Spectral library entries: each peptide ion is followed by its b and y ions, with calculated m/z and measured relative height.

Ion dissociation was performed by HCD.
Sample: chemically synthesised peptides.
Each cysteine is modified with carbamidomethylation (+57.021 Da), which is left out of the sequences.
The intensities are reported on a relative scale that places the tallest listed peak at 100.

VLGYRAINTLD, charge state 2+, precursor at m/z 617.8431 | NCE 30
134.045 = 8 <y1>
213.160 = 41 <b2>
247.129 = 31 <y2>
270.181 = 7 <b3>
348.177 = 4 <y3>
444.259 = 11 <b8++>
494.782 = 20 <b9++>
589.346 = 5 <b5>
660.383 = 4 <b6>
773.467 = 25 <b7>
802.442 = 4 <y7>
887.510 = 40 <b8>
965.505 = 4 <y8>
988.557 = 100 <b9>
1022.527 = 64 <y9>
1101.641 = 4 <b10>
1135.611 = 10 <y10>

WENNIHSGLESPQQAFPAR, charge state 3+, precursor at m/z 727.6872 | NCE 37
175.119 = 54 <y1>
316.129 = 15 <b2>
343.209 = 60 <y3>
457.746 = 15 <y8++>
490.277 = 61 <y4>
544.215 = 7 <b4>
561.314 = 90 <y5>
657.299 = 14 <b5>
689.373 = 100 <y6>
762.881 = 13 <y14++>
794.358 = 14 <b6>
817.432 = 45 <y7>
914.484 = 61 <y8>
938.411 = 7 <b8>
1001.516 = 26 <y9>
1051.496 = 13 <b9>
1130.559 = 17 <y10>
1180.538 = 12 <b10>
1267.570 = 7 <b11>
1300.664 = 14 <y12>
1387.696 = 20 <y13>
1524.755 = 8 <y14>

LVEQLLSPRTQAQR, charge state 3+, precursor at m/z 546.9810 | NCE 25
213.160 = 15 <b2>
342.202 = 2 <b3>
428.741 = 6 <y7++>
470.261 = 2 <b4>
472.257 = 19 <y8++>
528.799 = 21 <y9++>
583.345 = 2 <b5>
585.341 = 14 <y10++>
649.370 = 21 <y11++>
713.892 = 100 <y12++>
763.426 = 13 <y13++>

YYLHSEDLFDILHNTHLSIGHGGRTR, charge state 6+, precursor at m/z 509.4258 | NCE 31
175.119 = 6 <y1>
273.659 = 2 <y5++>
276.167 = 2 <y2>
289.142 = 2 <b4++>
327.134 = 8 <b2>
342.188 = 6 <y6++>
351.869 = 3 <y10+++>
370.699 = 22 <y7++>
397.555 = 7 <y11+++>
427.241 = 27 <y8++>
431.237 = 4 <y12+++>
440.218 = 2 <b3>
454.693 = 2 <b7++>
469.252 = 10 <y13+++>
470.757 = 86 <y9++>
514.938 = 100 <y14+++>
527.299 = 33 <y10++>
546.311 = 8 <y5>
552.633 = 59 <y15+++>
577.277 = 4 <b4>
590.327 = 19 <y16+++>
595.829 = 16 <y11++>
628.670 = 67 <y17+++>
646.353 = 31 <y12++>
677.693 = 27 <y18+++>
703.374 = 72 <y13++>
715.387 = 5 <y19+++>
740.391 = 6 <y7>
753.730 = 7 <y20+++>
771.903 = 35 <y14++>
793.352 = 2 <b6>
828.445 = 14 <y15++>
908.378 = 8 <b7>
942.501 = 3 <y17++>
1021.463 = 6 <b8>
1283.558 = 4 <b10>

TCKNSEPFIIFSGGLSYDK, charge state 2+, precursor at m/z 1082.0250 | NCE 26
147.113 = 5 <y1>
262.086 = 33 <b2>
262.140 = 5 <y2>
390.181 = 14 <b3>
425.203 = 5 <y3>
504.223 = 19 <b4>
512.235 = 17 <y4>
591.255 = 13 <b5>
682.341 = 4 <y6>
720.298 = 89 <b6>
739.362 = 17 <y7>
826.394 = 26 <y8>
951.486 = 37 <y17++>
964.419 = 10 <b8>
973.463 = 69 <y9>
1008.972 = 18 <b18++>
1031.501 = 9 <y18++>
1077.503 = 36 <b9>
1086.547 = 56 <y10>
1190.587 = 29 <b10>
1199.631 = 12 <y11>
1443.752 = 100 <y13>
1572.794 = 5 <y14>
1659.826 = 5 <y15>

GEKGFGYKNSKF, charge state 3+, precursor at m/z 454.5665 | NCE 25
166.086 = 100 <y1>
187.071 = 26 <b2>
248.132 = 1 <y4++>
294.181 = 6 <y2>
312.179 = 14 <y5++>
315.166 = 3 <b3>
372.188 = 6 <b4>
381.213 = 7 <y3>
393.711 = 6 <y6++>
422.222 = 10 <y7++>
434.222 = 4 <b8++>
491.243 = 8 <b9++>
495.256 = 31 <y4>
495.756 = 5 <y8++>
519.256 = 8 <b5>
524.267 = 58 <y9++>
534.759 = 12 <b10++>
576.278 = 15 <b6>
588.314 = 89 <y10++>
598.807 = 82 <b11++>
623.351 = 14 <y5>
739.341 = 14 <b7>
786.414 = 1 <y6>
843.436 = 4 <y7>
867.436 = 3 <b8>
981.479 = 2 <b9>
1047.526 = 2 <y9>
1068.511 = 4 <b10>

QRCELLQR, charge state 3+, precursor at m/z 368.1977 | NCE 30
175.119 = 55 <y1>
208.634 = 3 <y3++>
223.102 = 2 <b3++>
285.167 = 11 <b2>
287.624 = 5 <b4++>
303.178 = 68 <y2>
344.166 = 1 <b5++>
416.262 = 100 <y3>
487.764 = 7 <y7++>
529.346 = 19 <y4>
574.240 = 43 <b4>
658.388 = 4 <y5>
687.324 = 13 <b5>
800.408 = 2 <b6>
818.419 = 4 <y6>

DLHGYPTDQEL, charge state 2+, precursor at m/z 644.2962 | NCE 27
132.102 = 26 <y1>
229.118 = 1 <b2>
261.145 = 15 <y2>
342.161 = 3 <b6++>
366.177 = 16 <b3>
389.203 = 5 <y3>
392.685 = 3 <b7++>
423.199 = 22 <b4>
450.198 = 24 <b8++>
504.230 = 2 <y4>
514.228 = 30 <b9++>
578.749 = 37 <b10++>
586.262 = 100 <b5>
605.278 = 2 <y5>
683.315 = 6 <b6>
702.330 = 24 <y6>
784.362 = 20 <b7>
899.389 = 44 <b8>
1027.448 = 54 <b9>
1156.491 = 22 <b10>

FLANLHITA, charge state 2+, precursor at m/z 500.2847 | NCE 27
191.103 = 11 <y2>
261.160 = 47 <b2>
304.187 = 1 <y3>
332.197 = 5 <b3>
348.695 = 3 <b6++>
405.237 = 3 <b7++>
426.751 = 4 <y8++>
441.246 = 11 <y4>
446.240 = 1 <b4>
455.761 = 3 <b8++>
554.330 = 5 <y5>
559.324 = 1 <b5>
668.373 = 15 <y6>
696.383 = 7 <b6>
739.410 = 100 <y7>
809.467 = 5 <b7>
852.494 = 15 <y8>

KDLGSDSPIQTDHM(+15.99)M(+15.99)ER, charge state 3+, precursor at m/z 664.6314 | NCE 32
175.119 = 39 <y1>
244.129 = 61 <b2>
352.167 = 9 <b7++>
357.213 = 39 <b3>
368.149 = 27 <y5++>
400.693 = 18 <b8++>
414.235 = 7 <b4>
425.663 = 7 <y6++>
451.197 = 16 <y3>
457.235 = 2 <b9++>
476.187 = 11 <y7++>
501.267 = 7 <b5>
540.216 = 14 <y8++>
596.758 = 5 <y9++>
616.294 = 64 <b6>
629.302 = 7 <b12++>
645.284 = 41 <y10++>
688.800 = 36 <y11++>
697.831 = 9 <b13++>
703.326 = 100 <b7>
735.291 = 32 <y5>
746.314 = 18 <y12++>
771.349 = 5 <b14++>
789.830 = 11 <y13++>
800.378 = 9 <b8>
818.341 = 52 <y14++>
850.318 = 30 <y6>
874.883 = 36 <y15++>
913.463 = 50 <b9>
932.396 = 39 <y16++>
951.366 = 50 <y7>
1041.521 = 9 <b10>
1079.424 = 20 <y8>
1192.509 = 5 <y9>
1257.596 = 11 <b12>
1289.561 = 9 <y10>

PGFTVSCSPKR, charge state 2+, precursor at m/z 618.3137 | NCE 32
155.081 = 51 <b2>
175.119 = 21 <y1>
302.150 = 32 <b3>
367.684 = 1 <y6++>
400.267 = 10 <y3>
403.198 = 17 <b4>
417.219 = 4 <y7++>
467.742 = 5 <y8++>
487.299 = 12 <y4>
502.266 = 7 <b5>
541.277 = 11 <y9++>
569.787 = 13 <y10++>
589.298 = 3 <b6>
647.329 = 20 <y5>
734.361 = 100 <y6>
833.430 = 49 <y7>
836.361 = 1 <b8>
934.477 = 58 <y8>
1061.508 = 3 <b10>
1081.546 = 20 <y9>
1138.567 = 34 <y10>